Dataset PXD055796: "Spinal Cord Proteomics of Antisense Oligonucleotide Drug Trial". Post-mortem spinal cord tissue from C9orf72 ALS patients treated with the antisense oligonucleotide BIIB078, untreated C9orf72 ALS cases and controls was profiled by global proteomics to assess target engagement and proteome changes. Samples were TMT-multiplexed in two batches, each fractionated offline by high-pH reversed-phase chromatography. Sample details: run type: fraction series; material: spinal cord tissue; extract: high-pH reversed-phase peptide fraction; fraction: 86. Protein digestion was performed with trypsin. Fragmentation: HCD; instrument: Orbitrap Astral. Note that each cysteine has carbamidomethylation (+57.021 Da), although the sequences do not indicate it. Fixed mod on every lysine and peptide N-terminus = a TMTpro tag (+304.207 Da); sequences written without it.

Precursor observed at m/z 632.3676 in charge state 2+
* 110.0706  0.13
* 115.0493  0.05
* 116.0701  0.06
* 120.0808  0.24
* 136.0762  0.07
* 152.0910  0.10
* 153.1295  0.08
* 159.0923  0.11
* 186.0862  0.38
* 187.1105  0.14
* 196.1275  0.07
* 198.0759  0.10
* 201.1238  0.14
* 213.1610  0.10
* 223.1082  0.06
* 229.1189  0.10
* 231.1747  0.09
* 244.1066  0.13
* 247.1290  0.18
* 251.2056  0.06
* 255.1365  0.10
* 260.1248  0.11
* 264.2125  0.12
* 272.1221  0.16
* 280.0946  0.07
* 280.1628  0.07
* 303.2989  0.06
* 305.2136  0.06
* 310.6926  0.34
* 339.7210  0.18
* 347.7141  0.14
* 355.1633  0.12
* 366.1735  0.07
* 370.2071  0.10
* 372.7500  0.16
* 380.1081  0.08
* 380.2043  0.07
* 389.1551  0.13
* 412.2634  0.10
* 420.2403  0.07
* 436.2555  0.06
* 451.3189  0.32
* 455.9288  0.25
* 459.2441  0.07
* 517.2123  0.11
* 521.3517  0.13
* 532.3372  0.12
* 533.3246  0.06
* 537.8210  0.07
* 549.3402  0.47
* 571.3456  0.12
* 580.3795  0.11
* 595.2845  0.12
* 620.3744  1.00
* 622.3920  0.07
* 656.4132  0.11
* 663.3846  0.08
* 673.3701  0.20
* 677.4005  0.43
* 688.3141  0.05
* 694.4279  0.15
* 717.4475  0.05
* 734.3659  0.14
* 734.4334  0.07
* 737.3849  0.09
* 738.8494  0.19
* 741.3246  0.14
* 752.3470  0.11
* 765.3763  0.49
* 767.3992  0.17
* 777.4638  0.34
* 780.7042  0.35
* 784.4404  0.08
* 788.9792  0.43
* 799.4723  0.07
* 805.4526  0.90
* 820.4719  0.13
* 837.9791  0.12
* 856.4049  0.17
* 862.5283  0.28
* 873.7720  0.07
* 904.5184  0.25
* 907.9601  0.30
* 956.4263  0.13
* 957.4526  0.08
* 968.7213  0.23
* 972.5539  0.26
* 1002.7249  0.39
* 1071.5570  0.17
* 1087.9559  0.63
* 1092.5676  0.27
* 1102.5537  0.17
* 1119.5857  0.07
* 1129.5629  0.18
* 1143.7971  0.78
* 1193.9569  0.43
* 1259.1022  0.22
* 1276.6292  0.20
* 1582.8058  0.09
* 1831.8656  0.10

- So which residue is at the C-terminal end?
  L/I (leucine or isoleucine).

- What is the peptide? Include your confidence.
  MIAGQVLDI (secure)

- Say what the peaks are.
  620.3744 is b3, 805.4526 is b5, 549.3402 is b2, 677.4005 is b4, 777.4638 is a5, 904.5184 is b6, 247.1290 is y2, 521.3517 is a2, 229.1189 is y2-H2O, 436.2555 is b1, 305.2136 is cleaved tag

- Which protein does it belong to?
  Heterogeneous nuclear ribonucleoproteins C1/C2 (HNRNPC, P07910), residues 74 to 82.